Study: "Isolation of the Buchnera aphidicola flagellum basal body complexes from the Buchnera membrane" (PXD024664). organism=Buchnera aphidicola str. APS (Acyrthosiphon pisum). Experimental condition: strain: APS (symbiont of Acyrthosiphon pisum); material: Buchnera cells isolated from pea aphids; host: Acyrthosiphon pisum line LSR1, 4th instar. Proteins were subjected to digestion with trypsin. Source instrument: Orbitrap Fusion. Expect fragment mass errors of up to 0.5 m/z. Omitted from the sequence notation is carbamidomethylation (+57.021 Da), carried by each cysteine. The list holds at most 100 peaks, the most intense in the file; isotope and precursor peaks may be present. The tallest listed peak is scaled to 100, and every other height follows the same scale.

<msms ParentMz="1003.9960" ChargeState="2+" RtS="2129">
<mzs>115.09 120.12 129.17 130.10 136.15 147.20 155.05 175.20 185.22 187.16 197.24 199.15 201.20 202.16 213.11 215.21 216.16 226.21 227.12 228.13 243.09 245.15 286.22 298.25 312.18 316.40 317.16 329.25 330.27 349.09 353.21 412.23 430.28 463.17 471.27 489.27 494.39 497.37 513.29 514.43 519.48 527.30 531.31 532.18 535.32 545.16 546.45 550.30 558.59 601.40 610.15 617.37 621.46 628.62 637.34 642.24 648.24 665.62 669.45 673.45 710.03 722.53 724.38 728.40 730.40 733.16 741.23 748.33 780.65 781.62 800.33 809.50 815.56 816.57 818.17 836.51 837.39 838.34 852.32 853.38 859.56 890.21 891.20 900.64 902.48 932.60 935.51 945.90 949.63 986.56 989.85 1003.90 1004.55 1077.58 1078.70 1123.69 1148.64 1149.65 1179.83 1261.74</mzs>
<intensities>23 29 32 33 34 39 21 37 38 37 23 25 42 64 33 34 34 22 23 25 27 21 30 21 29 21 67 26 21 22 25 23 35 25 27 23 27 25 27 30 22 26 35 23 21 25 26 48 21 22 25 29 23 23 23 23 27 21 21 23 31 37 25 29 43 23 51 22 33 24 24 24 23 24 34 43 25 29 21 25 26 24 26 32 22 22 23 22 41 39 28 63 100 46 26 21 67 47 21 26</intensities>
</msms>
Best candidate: NSDLTSQLAQINTASGMQK (99%)
Formula: C81H139N25O32S; Monoisotopic mass: 2005.9739 Da; Backbone bonds with an ion: 14 of 18; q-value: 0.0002; Measured neutral mass: 2005.977 Da
Fragment assignments:
mz,ion
1148.64,y11
317.16,b3
202.16,b2
550.30,y5
1149.65,y11 isotope
1077.58,y10
836.51,y8
949.63,y9
147.20,y1
722.53,y7
531.31,b5
430.28,b4
129.17,y1-H2O
728.40,b7-H2O
513.29,b5-H2O
1261.74,y12
859.56,b8
1078.70,y10 isotope
837.39,y8 isotope
463.17,y4
412.23,b4-H2O
621.46,y6